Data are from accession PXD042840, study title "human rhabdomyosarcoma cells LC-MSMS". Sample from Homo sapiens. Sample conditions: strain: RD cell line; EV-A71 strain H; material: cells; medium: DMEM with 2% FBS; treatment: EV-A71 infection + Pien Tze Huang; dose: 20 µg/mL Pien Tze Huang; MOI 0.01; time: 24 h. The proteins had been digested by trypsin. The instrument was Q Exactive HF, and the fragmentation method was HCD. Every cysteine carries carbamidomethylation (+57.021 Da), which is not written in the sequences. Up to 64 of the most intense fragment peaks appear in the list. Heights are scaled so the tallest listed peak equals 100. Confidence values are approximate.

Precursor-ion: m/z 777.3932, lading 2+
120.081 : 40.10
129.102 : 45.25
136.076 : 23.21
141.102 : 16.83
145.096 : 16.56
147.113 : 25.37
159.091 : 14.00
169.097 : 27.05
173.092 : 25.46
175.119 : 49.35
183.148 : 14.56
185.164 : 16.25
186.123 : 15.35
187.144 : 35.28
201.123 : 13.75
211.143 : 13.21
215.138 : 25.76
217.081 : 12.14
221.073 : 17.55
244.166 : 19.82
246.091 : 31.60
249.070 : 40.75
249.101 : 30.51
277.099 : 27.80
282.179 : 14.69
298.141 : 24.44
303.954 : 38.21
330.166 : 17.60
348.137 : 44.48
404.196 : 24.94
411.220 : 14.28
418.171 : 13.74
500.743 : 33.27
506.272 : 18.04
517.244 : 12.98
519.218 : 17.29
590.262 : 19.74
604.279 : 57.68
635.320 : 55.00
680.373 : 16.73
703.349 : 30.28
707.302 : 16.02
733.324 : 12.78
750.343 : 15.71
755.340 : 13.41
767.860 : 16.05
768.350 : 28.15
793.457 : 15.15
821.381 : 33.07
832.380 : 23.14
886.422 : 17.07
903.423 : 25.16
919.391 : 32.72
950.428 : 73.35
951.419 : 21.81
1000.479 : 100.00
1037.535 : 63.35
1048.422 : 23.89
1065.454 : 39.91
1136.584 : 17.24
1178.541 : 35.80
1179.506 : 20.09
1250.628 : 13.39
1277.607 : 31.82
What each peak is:
147.113 y1 +K
680.373 y6
793.457 y7 +I
1037.535 y9 +N[Deamidated]E
1136.584 y10 +V
1250.628 y11 +N
173.092 b2 +TA
418.171 b4 +MN
517.244 b5 +V
129.102 y1-H2O
201.123 y2-NH3
145.096 a2
120.081 imm F
Candidate: TAMNVN[Deamidated]EIFMAIAK
Assignment confidence: 0.95
Theoretical neutral mass: 1552.7629 Da
Bond coverage: 7 of 13
Order not fixed by the main ion series: T1-A2, N6-E7, F9-A13